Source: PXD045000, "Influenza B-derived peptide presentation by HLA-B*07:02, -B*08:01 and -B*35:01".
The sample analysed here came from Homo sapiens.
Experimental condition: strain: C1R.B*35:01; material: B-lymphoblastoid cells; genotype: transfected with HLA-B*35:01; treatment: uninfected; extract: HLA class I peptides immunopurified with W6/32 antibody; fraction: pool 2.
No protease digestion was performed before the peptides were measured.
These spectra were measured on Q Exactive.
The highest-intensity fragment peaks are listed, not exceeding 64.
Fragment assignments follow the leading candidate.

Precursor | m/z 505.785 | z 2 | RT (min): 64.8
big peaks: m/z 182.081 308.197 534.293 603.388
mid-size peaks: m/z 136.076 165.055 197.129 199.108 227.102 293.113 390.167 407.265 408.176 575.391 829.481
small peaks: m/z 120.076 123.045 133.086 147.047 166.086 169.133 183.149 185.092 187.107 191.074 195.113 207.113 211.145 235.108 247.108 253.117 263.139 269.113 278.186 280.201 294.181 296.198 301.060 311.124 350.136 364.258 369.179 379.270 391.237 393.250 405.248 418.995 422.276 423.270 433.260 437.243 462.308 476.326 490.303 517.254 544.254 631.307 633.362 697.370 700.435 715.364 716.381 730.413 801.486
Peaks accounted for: 182.081 [y1 +Y], 311.124 [y2 +E], 408.176 [y3 +P], 715.364 [y6 +PPL], 197.129 [b2 +VP], 296.198 [b3 +V], 393.250 [b4 +P], 490.303 [b5 +P], 603.388 [b6 +L], 700.435 [b7 +P], 829.481 [b8 +E], 293.113 [y2-H2O], 390.167 [y3-H2O], 278.186 [b3-H2O], 169.133 [a2], 462.308 [a5], 575.391 [a6], 801.486 [a8], 183.149 [PL-CO internal], 195.113 [PP internal], 199.108 [PE-CO internal], 211.145 [PL internal], 227.102 [PE internal], 294.181 [PVP internal], 308.197 [PPL internal], 391.237 [PVPP internal], 405.248 [PPLP internal], 407.265 [VPPL internal], 437.243 [PLPE internal], 534.293 [PPLPE internal], 136.076 [immonium Y]
First choice: VPVPPLPEY
Assignment confidence: 99%
Modified residues: none; Molecular formula: C50H75N9O13; Calculated mass: 1009.5484 Da; Explained intensity: 81%; Backbone bonds with an ion: 7 of 8; Neutral mass: 1009.555 Da